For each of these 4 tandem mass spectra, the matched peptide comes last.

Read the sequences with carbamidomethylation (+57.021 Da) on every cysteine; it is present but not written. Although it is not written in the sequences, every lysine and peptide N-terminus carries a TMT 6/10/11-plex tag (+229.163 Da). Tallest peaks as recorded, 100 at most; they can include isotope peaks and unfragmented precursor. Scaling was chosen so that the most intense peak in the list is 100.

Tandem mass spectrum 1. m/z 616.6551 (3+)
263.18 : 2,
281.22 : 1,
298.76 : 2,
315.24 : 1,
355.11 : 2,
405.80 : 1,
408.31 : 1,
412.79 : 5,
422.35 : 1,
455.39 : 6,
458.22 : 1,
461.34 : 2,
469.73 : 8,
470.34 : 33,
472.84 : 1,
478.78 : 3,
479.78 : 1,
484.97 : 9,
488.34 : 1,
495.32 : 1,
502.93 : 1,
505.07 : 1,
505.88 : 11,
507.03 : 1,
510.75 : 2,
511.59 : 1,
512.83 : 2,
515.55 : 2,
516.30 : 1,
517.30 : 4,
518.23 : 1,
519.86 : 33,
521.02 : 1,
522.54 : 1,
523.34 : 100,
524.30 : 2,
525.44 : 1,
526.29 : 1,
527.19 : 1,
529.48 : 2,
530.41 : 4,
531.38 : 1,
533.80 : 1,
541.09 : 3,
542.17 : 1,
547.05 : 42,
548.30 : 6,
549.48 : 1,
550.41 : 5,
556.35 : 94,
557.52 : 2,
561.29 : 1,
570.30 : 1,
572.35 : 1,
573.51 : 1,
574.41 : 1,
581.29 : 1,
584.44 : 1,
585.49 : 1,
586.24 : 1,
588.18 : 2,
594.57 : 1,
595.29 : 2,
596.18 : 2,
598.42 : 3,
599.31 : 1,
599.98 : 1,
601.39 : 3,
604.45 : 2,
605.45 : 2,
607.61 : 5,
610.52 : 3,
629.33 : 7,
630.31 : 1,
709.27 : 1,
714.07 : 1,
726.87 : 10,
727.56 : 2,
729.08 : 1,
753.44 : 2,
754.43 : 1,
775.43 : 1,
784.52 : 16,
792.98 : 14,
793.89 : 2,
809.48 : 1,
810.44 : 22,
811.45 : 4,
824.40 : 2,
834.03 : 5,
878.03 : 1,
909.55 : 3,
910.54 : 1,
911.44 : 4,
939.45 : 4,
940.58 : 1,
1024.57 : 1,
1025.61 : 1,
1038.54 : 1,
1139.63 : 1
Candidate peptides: {"HNDLDDVGKDVY": "99%"}
Chemical formula: C75[13C]8H128N18[15N]2O27
Calculated mass: 1846.9467 Da
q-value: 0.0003
Neutral mass: 1846.943 Da
Order taken from the database: H1-D3, G8-K9
Peak annotations: {"298.76": "b(3)++", "355.11": "b(4)++", "412.79": "b(5)++", "455.39": "y(6)++", "470.34": "b(6)++", "484.97": "b(9)+++", "512.83": "y(7)++", "519.86": "b(7)++", "523.34": "b(10)+++", "556.35": "b(11)+++", "726.87": "b(9)++", "784.52": "b(10)++", "810.44": "y(5)", "811.45": "y(5) isotope", "834.03": "b(11)++", "909.55": "y(6)", "910.54": "y(6) isotope", "939.45": "b(6)", "940.58": "b(6) isotope"}

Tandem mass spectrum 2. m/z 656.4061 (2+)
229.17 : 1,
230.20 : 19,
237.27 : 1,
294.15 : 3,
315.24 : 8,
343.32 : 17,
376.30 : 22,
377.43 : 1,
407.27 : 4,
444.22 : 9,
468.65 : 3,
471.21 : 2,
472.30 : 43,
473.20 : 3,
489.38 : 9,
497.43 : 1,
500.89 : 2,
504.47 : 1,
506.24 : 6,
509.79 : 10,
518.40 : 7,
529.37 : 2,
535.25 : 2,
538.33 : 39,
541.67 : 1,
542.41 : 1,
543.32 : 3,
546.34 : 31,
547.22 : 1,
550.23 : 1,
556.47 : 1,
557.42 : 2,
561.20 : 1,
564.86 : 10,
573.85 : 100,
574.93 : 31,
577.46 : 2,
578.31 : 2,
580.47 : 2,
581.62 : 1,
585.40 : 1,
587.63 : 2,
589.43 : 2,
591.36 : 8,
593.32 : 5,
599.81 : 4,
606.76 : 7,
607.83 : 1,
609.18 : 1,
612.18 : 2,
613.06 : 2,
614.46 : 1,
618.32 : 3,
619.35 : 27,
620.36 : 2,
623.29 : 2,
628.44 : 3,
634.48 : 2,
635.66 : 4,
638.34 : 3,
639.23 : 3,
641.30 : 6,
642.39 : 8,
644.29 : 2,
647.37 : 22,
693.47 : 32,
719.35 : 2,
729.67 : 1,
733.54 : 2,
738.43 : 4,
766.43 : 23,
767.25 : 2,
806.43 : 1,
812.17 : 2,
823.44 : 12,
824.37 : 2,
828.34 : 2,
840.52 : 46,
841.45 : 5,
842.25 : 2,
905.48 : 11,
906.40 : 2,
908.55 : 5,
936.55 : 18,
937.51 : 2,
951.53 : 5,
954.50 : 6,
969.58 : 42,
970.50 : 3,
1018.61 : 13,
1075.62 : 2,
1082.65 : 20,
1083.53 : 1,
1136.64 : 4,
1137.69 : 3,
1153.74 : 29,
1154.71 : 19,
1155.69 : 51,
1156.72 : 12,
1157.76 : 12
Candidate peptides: {"LEFFGLK": "99%"}
Chemical formula: C59[13C]8H104N10[15N]2O14
Calculated mass: 1310.8004 Da
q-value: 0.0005
Neutral mass: 1310.798 Da
Order taken from the database: none
Peak annotations: {"315.24": "a(1)", "343.32": "b(1)", "376.30": "y(1)", "377.43": "y(1) isotope", "444.22": "a(2)", "472.30": "b(2)", "473.20": "b(2) isotope", "489.38": "y(2)", "546.34": "y(3)", "547.22": "y(3) isotope", "591.36": "a(3)", "619.35": "b(3)", "620.36": "b(3) isotope", "647.37": "parent-H2O++", "693.47": "y(4)", "738.43": "a(4)", "766.43": "b(4)", "767.25": "b(4) isotope", "823.44": "b(5)", "824.37": "b(5) isotope", "840.52": "y(5)", "841.45": "y(5) isotope", "908.55": "a(6)", "936.55": "b(6)", "937.51": "b(6) isotope", "951.53": "y(6)-H2O", "969.58": "y(6)", "970.50": "y(6) isotope"}

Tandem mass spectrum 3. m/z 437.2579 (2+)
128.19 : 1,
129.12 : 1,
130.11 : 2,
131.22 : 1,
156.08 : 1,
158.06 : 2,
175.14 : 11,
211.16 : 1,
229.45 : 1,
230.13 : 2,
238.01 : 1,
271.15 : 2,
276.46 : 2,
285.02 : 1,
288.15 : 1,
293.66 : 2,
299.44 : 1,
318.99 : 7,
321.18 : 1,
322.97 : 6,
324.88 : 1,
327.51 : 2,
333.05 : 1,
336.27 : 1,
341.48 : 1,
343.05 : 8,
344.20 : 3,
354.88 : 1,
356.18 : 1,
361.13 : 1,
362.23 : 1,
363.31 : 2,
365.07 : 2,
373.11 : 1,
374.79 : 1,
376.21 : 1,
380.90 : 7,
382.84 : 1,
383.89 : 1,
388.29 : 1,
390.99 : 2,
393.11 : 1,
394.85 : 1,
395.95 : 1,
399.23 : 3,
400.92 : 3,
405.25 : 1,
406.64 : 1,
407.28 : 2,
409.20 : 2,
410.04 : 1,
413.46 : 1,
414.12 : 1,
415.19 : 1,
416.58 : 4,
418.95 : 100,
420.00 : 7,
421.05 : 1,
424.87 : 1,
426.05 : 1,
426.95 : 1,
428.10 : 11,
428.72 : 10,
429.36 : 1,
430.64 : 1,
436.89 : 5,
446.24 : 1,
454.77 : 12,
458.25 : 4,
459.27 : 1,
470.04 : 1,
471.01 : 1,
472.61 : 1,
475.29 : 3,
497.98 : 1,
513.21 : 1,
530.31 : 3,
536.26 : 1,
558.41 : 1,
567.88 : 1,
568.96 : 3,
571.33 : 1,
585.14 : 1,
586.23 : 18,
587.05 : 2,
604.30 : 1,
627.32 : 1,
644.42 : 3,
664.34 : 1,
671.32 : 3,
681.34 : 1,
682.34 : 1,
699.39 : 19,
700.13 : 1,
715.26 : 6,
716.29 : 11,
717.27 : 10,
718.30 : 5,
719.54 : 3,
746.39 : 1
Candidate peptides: {"GGGGQIR": "99%"}
Chemical formula: C33[13C]4H65N12[15N]O11
Calculated mass: 872.5031 Da
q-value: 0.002
Neutral mass: 872.501 Da
Order taken from the database: G1-G2
Peak annotations: {"158.06": "y(1)-NH3", "175.14": "y(1)", "344.20": "b(2)", "399.23": "y(3)-NH3", "428.10": "parent-H2O++", "458.25": "b(4)", "459.27": "b(4) isotope", "530.31": "y(5)", "586.23": "b(5)", "587.05": "b(5) isotope", "699.39": "b(6)"}

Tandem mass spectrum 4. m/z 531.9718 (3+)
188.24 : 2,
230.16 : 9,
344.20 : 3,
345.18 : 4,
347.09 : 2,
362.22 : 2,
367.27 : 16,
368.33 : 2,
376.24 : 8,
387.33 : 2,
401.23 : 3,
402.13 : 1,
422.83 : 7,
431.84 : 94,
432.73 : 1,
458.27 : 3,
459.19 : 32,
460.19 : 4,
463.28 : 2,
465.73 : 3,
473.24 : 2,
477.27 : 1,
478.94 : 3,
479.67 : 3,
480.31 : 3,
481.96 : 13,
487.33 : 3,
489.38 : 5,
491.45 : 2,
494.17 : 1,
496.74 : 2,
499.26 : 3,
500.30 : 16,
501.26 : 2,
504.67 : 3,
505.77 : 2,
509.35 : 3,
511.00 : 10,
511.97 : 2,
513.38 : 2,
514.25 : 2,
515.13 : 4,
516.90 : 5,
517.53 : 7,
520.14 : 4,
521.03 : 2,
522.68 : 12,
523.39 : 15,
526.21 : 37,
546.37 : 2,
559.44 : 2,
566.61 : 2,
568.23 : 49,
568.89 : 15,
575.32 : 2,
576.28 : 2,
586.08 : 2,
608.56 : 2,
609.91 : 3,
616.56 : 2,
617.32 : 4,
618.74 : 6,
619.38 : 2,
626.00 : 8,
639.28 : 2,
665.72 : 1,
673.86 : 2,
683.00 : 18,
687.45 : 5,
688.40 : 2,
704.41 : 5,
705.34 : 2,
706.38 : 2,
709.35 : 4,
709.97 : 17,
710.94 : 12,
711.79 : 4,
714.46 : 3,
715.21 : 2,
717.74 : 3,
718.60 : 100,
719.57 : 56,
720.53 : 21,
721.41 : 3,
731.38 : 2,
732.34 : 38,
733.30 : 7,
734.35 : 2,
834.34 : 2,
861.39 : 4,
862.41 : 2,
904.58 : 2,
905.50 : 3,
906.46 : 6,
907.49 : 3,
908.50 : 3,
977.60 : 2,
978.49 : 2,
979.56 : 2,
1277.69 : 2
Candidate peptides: {"NDGTDEKK": "99%"}
Chemical formula: C59[13C]12H119N14[15N]3O23
Calculated mass: 1592.8978 Da
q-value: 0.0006
Neutral mass: 1592.894 Da
Order taken from the database: G3-T4
Peak annotations: {"230.16": "b(2)++", "344.20": "b(1)", "376.24": "y(1)", "459.19": "b(2)", "460.19": "b(2) isotope", "489.38": "y(4)++", "499.26": "b(3)-NH3", "526.21": "parent-H2O+++", "568.23": "y(6)++", "609.91": "b(7)++", "617.32": "b(4)", "626.00": "y(7)++", "732.34": "b(5)", "733.30": "b(5) isotope", "861.39": "b(6)"}

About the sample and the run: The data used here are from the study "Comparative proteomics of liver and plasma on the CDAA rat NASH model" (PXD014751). The sample was taken from Rattus norvegicus. Rats were fed a choline-deficient L-amino acid-defined (CDAA) diet with cholesterol to induce NASH or a choline-supplemented (CSAA) control diet, and liver and plasma were profiled by TMT proteomics at 12 weeks to find fibrosis-predictive plasma biomarkers. Healthy and diseased animals were distributed equally across TMT plexes, and the results were integrated with liver RNA-Seq and histology. Recorded for this sample: strain: Han Wistar (RjHan:WI); time: 12 weeks on diet; diet: CDAA and CSAA animals mixed in one TMT plex. The protease here was trypsin. MS2 spectra: CID, acquired on Orbitrap Fusion Lumos. Fragment m/z values are accurate only to about 0.5.